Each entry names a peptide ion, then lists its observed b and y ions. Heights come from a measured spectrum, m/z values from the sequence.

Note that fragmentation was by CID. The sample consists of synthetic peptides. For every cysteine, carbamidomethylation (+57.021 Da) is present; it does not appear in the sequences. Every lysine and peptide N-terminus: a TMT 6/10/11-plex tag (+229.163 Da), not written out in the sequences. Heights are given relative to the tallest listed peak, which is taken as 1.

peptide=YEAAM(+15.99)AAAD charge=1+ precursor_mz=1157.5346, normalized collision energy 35
    393.234/0.03 = b1
    494.192/0.03 = y5
    522.276/0.25 = b2
    565.229/0.03 = y6
    593.313/0.30 = b3
    636.266/0.03 = y7
    664.350/0.48 = b4
    811.386/0.38 = b5
    882.423/0.52 = b6
    953.460/1.00 = b7
    1024.497/0.94 = b8

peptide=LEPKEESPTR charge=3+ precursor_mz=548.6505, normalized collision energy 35
    175.119/0.10 = y1
    230.629/0.13 = y4++
    343.254/0.11 = b1
    373.219/0.04 = y3
    460.251/0.51 = y4
    463.807/0.14 = b4++
    472.297/0.47 = b2
    528.329/0.54 = b5++
    586.827/1.00 = y8++
    589.294/0.19 = y5
    592.850/0.90 = b6++
    636.366/0.48 = b7++
    651.349/0.17 = y9++
    684.892/0.04 = b8++
    718.337/0.04 = y6
    735.416/0.48 = b9++

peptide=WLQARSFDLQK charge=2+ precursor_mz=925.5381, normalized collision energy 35
    376.276/0.12 = y1
    416.250/0.04 = b1
    504.334/0.05 = y2
    529.334/0.05 = b2
    617.418/0.90 = y3
    657.392/0.05 = b3
    717.917/0.02 = y10++
    728.429/0.03 = b4
    732.445/0.04 = y4
    737.904/0.04 = b10++
    879.514/0.03 = y5
    884.530/0.05 = b5
    966.546/0.07 = y6
    971.562/0.01 = b6
    1118.631/0.04 = b7
    1122.647/0.02 = y7
    1193.684/0.03 = y8
    1233.658/1.00 = b8
    1321.743/0.04 = y9
    1346.742/0.04 = b9
    1434.827/0.04 = y10
    1474.800/0.10 = b10